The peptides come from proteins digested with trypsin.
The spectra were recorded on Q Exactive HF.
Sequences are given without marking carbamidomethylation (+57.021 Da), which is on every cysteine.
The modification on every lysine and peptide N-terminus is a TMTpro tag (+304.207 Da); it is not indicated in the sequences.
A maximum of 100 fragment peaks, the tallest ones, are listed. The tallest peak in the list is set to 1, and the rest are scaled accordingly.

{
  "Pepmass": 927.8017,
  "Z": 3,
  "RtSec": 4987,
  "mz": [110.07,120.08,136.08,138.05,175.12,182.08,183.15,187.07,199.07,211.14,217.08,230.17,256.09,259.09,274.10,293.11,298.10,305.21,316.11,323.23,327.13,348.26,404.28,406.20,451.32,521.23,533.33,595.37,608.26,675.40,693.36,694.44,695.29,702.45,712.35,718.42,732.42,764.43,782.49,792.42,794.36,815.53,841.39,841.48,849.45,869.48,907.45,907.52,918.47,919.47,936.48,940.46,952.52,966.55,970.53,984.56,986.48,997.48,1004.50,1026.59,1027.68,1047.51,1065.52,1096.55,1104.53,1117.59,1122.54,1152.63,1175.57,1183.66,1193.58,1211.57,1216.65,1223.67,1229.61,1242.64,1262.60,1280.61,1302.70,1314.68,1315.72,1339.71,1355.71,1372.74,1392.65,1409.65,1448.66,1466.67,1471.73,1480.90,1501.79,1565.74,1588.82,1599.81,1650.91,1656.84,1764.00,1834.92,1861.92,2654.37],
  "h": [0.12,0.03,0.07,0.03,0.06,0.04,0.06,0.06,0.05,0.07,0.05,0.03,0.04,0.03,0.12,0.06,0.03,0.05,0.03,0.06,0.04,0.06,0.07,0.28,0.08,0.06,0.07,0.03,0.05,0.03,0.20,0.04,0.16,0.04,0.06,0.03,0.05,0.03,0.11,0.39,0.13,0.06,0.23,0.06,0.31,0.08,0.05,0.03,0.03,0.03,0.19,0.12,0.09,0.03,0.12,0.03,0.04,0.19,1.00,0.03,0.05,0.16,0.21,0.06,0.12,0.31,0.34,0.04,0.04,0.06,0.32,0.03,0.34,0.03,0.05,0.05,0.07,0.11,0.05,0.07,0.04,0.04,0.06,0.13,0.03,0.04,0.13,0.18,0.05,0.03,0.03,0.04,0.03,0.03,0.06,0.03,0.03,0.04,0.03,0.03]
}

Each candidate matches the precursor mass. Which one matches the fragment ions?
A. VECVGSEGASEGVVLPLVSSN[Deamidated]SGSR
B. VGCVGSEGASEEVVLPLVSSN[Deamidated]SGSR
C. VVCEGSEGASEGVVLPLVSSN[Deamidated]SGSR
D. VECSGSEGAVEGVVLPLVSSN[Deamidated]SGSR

Final answer: A, VECVGSEGASEGVVLPLVSSN[Deamidated]SGSR. Per candidate, the matched b and y ions number 27 for A, 14 for B, 25 for C and 20 for D.

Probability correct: 99%
What each peak is: y1 = 175.12, LP-CO internal = 183.15, EG internal = 187.07, SE-H2O internal = 199.07, LP internal = 211.14, SE internal = 217.08, GSE-H2O internal = 256.09, GSE internal = 274.10, tag ion = 305.21, b1 = 404.28, y4 = 406.20, y5 = 521.23, b2 = 533.33, y6 = 608.26, b3 = 693.36, y7 = 695.29, a4 = 764.43, b4 = 792.42, y8 = 794.36, b5 = 849.45, y9 = 907.45, b6-H2O = 918.47, b6-H2O isotope = 919.47, b6 = 936.48, y10-H2O = 986.48, y10 = 1004.50, b7-H2O = 1047.51, b7 = 1065.52, b8-H2O = 1104.53, y11 = 1117.59, b8 = 1122.54, b9-H2O = 1175.57, b9 = 1193.58, y12 = 1216.65, b10-H2O = 1262.60, b10 = 1280.61, y13 = 1315.72, y14-NH3 = 1355.71, y14 = 1372.74, b11 = 1409.65, b12-H2O = 1448.66, b12 = 1466.67, y15 = 1501.79, b13 = 1565.74, y16 = 1588.82